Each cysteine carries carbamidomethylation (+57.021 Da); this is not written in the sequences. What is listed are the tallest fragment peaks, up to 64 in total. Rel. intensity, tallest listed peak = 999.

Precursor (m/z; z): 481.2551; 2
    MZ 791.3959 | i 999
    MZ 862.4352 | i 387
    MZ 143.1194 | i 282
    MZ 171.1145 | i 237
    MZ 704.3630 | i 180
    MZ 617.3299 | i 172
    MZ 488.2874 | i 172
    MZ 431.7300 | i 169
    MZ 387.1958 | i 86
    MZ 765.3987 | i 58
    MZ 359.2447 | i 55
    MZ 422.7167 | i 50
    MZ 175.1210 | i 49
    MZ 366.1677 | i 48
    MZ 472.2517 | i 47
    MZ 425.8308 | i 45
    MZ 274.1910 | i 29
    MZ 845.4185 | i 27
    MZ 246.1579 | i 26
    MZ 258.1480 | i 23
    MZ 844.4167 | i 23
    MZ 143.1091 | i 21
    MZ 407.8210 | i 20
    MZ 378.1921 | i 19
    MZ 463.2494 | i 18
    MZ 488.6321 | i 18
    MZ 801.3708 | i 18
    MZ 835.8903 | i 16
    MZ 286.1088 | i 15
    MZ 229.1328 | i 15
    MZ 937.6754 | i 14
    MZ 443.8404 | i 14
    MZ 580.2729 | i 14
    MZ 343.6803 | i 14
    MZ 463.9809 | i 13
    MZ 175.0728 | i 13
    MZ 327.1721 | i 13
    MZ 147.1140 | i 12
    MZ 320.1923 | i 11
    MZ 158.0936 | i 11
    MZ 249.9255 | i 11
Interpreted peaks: 143.1194 is a2, 158.0936 is y1-NH3, 171.1145 is b2, 175.0728 is internal SS, 175.1210 is y1, 229.1328 is y2-NH3, 246.1579 is y2, 258.1480 is b3, 327.1721 is b4-H2O, 343.6803 is y6-H2O++, 359.2447 is y3, 387.1958 is y7-H2O++, 422.7167 is y8-H2O++, 472.2517 is p-H2O++, 488.2874 is y4, 617.3299 is y5, 704.3630 is y6, 791.3959 is y7, 844.4167 is y8-H2O, 862.4352 is y8
Peptide candidates:
1) VASSEELAR (99%)
Modifications: none | Molecular formula: C39H68N12O16 | Monoisotopic mass: 960.4876 Da | Bonds covered: 8 of 8 | Protein: Synaptosomal-associated protein 29 (SNAP29, O95721) | Location: 75-83 | Measured neutral mass: 960.496 Da

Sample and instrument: Taxon: Homo sapiens. Which fragmentation method? HCD.